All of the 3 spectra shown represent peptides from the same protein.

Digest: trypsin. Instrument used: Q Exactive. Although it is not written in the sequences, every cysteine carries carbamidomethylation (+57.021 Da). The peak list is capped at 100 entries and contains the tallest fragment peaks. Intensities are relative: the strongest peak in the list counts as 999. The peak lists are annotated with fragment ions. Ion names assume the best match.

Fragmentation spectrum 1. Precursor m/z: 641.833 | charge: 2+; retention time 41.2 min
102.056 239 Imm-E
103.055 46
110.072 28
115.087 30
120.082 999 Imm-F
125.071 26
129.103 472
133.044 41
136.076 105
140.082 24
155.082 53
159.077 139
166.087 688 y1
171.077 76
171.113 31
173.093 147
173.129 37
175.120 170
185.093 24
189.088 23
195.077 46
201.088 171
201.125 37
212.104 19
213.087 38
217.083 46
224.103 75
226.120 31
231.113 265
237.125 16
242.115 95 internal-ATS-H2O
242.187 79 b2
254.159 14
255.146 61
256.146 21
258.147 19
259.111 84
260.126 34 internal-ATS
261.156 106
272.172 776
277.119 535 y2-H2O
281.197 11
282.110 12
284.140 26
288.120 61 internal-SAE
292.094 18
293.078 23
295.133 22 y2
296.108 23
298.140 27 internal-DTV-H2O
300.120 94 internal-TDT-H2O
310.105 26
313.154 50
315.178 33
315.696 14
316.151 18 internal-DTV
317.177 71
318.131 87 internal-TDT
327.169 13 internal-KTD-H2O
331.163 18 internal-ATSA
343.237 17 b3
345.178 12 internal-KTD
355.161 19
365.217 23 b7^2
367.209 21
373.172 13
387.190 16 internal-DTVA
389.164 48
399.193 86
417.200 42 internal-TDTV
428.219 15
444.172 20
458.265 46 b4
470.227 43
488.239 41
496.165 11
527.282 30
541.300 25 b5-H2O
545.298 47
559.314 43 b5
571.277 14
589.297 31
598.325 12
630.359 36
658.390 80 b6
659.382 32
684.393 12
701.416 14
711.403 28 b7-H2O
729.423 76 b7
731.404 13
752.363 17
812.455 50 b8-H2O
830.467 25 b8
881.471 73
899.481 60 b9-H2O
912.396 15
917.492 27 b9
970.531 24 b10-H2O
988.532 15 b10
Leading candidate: LKTDTVATSAEF
Conf.: almost certain
Competing matches: -

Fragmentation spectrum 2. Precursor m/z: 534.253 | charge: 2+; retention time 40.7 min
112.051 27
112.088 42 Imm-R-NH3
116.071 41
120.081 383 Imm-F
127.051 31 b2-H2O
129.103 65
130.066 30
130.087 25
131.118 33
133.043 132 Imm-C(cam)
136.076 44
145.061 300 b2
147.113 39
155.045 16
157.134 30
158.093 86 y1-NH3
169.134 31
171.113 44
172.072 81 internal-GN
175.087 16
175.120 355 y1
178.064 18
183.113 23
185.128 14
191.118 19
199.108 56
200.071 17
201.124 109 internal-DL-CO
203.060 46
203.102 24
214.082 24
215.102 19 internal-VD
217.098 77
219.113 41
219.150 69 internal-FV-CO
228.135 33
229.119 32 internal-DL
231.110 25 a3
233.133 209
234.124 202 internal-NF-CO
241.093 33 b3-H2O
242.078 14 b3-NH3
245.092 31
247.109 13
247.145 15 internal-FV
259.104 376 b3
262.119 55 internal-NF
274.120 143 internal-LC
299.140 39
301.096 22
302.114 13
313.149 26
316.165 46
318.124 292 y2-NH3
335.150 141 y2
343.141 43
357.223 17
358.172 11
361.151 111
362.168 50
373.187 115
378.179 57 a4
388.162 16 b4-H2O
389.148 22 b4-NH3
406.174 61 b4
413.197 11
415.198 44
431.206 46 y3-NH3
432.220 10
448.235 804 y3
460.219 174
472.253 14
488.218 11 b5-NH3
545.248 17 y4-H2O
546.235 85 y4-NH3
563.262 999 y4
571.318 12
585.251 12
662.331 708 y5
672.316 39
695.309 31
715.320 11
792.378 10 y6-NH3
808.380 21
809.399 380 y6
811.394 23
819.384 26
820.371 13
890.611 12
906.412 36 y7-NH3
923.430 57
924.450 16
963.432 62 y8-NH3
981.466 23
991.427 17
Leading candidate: SGNFVDLCR
Conf.: almost certain
Competing matches: -

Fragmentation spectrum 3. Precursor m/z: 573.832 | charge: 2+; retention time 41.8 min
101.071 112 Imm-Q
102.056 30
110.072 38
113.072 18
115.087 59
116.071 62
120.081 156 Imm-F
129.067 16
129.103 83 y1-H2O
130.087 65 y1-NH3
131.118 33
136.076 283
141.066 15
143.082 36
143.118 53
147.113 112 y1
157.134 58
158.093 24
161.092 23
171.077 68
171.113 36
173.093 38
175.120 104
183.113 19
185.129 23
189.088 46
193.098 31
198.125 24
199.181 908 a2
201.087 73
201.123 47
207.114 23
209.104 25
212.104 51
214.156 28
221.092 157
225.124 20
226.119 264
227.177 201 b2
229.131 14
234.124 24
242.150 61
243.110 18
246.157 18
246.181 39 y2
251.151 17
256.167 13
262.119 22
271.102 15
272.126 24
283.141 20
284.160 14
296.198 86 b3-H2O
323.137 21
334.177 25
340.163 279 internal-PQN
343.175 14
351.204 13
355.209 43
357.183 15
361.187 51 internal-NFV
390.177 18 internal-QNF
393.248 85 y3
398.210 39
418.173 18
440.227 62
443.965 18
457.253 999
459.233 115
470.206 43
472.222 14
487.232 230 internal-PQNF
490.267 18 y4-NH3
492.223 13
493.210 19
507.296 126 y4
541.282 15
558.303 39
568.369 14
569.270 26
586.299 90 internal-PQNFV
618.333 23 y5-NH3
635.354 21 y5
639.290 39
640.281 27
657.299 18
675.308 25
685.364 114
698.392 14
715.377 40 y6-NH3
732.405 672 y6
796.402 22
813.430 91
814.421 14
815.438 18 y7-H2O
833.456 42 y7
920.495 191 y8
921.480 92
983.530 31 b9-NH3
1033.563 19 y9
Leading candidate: LLSTPQNFVK
Conf.: almost certain
Competing matches: -

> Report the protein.
Threonine--tRNA ligase (thrS, A0AA87NLQ4, Treponema medium).

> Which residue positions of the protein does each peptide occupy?
LLSTPQNFVK (70-79), SGNFVDLCR (115-123), LKTDTVATSAEF (575-586).

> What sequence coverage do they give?
Of the 586 residues in the protein, the peptides cover 31, or 5%.